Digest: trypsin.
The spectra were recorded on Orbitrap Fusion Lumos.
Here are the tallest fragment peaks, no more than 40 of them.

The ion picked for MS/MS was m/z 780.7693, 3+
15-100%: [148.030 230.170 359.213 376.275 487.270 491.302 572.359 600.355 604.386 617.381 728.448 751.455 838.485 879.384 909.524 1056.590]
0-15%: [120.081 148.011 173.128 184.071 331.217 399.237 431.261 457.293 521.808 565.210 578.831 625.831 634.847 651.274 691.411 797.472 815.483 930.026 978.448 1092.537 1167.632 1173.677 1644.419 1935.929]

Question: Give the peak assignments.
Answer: 376.28: y1, 230.17: cleaved tag, 491.30: y2, 909.52: y6, 838.49: y5, 604.39: y3, 751.46: y4, 728.45: b4, 1056.59: y7, 120.08: imm F, 521.81: b7^2+, 578.83: b8^2+, 815.48: b5, 1167.63: y8-NH3, 399.24: b5-H2O^2+, 797.47: b5-H2O

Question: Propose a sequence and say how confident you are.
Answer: EQIK(+229.16)SLNNQFASFIDK(+229.16), probability 99%

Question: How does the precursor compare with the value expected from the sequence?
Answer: Expected m/z 780.7703; deviation -1.3 ppm.

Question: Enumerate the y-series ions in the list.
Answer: y1, y2, y3, y4, y5, y6 and y7.

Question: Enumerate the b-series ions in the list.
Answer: b4, b5, b7 and b8.

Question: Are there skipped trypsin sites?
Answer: After K4; 1 in total.